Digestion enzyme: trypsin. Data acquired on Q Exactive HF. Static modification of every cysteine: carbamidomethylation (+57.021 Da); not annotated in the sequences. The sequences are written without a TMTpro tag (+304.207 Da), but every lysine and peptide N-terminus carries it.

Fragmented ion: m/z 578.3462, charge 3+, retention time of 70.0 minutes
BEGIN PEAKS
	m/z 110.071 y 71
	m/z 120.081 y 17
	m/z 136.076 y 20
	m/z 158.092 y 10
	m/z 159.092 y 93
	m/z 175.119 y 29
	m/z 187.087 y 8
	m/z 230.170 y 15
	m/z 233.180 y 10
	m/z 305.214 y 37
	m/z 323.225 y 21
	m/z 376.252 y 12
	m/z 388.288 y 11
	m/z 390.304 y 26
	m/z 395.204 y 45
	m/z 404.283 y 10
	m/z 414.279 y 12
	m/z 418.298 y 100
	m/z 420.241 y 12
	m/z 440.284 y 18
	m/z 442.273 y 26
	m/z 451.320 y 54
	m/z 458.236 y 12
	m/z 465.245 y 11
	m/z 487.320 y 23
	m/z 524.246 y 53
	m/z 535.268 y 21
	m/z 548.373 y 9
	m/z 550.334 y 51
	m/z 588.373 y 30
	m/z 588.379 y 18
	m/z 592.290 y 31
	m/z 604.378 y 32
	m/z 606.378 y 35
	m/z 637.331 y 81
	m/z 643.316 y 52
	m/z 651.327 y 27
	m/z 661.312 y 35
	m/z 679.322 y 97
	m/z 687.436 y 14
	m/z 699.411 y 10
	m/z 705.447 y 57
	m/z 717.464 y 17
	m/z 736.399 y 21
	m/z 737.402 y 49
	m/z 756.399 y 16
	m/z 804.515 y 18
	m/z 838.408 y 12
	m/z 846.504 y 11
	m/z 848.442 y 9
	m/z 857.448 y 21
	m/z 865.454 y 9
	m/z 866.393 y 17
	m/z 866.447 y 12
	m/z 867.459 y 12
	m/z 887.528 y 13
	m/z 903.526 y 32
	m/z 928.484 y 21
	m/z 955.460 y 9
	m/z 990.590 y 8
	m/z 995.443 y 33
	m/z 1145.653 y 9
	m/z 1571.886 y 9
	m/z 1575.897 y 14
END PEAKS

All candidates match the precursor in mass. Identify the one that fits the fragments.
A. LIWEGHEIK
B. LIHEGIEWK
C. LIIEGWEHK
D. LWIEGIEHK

D, namely LWIEGIEHK. Series b and y, matched ions: 6 for A, 2 for B, 4 for C and 9 for D.

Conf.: 99%
Annotation: 451.320 [y1], 588.379 [y2], 887.528 [y5], 418.298 [b1], 604.378 [b2], 717.464 [b3], 846.504 [b4], 903.526 [b5], 1145.653 [b7], 699.411 [y3-18], 390.304 [a1], 110.071 [imm(H)], 159.092 [imm(W)], 305.214 [whole tag]
Apparently also in the isolation window: VTTVVATLGQGPER, charge 3, m/z 578.00; its peaks: 175.119 [y1], 458.236 [y4], 606.378 [b3], 643.316 [y6], 705.447 [b4], 756.399 [y7], 804.515 [b5], 857.448 [y8], 928.484 [y9]